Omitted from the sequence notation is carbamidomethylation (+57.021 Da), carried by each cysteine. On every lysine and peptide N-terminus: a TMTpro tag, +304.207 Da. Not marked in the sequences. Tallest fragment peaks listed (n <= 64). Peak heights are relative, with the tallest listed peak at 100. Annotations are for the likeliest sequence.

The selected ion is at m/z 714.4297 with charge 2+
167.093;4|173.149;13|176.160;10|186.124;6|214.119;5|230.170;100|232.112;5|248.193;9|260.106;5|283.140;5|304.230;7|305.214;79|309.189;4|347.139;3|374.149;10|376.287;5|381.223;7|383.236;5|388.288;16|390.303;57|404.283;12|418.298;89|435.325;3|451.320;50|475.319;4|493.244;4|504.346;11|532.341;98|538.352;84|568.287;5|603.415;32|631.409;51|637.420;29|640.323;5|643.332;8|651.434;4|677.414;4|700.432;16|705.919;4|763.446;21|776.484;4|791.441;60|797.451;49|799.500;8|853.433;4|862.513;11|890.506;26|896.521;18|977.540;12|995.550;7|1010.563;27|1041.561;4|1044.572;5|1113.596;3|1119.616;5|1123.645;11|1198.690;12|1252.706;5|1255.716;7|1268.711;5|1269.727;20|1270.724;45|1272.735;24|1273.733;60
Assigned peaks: NV-CO internal at 186.124; NV internal at 214.119; VC-CO internal at 232.112; VC internal at 260.106; cleaved tag at 305.214; CVS internal at 347.139; NVC internal at 374.149; a1 at 390.303; b1 at 418.298; y1 at 451.320; a2 at 504.346; b2 at 532.341; y2 at 538.352; a3 at 603.415; b3 at 631.409; y3 at 637.420; precursor-NH3 2+ at 705.919; a4 at 763.446; b4 at 791.441; y4 at 797.451; a5 at 862.513; b5 at 890.506; y5 at 896.521; b6 at 977.540; y6 at 1010.563
Plausible peptides: {"LNVCVSK": 0.99}
Elemental formula: C50[13C]14H112N12[15N]4O17S
Calculated monoisotopic mass: 1426.8463 Da
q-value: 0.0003

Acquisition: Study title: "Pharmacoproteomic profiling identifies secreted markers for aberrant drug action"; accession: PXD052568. The sample material stems from Homo sapiens. Recorded for this sample: strain: HepaRG. Proteolysis: trypsin.